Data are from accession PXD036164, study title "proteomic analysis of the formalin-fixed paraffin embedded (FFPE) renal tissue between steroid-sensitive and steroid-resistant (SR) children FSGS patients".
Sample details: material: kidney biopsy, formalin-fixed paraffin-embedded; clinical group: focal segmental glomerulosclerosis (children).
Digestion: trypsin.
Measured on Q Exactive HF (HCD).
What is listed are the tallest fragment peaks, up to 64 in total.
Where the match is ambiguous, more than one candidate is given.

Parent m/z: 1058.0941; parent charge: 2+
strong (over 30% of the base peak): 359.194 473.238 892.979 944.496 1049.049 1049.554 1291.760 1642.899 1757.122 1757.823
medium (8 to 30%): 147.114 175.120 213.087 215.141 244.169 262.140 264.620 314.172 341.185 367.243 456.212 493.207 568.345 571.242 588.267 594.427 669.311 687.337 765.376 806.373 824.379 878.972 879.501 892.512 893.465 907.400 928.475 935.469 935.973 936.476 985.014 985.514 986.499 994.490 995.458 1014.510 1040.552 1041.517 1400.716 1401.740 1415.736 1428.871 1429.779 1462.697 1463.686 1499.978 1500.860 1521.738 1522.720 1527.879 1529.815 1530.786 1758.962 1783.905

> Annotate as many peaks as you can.
147.114  y1 +K
262.140  y2 +D
359.194  y3 +P
473.238  y4 +N
588.267  y5 +D
687.337  y6 +V
907.400  y8 +GY
1521.738  y14
944.496  y17²⁺ +PIR
1527.879  b14
1642.899  b15 +D
985.014  b18²⁺ +NPD
341.185  y3-H2O
456.212  y4-NH3
571.242  y5-NH3
669.311  y6-H2O
935.973  y17-NH3²⁺
1049.554  parent-NH3²⁺
213.087  PD internal
367.243  PIR internal
936.476  y17-NH3²⁺ 13C
985.514  b18²⁺ 13C

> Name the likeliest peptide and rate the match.
VKPIRPIGIFSGYVDNPDK [99%]

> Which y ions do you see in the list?
y1, y2, y3, y4, y5, y6, y8, y14 and y17.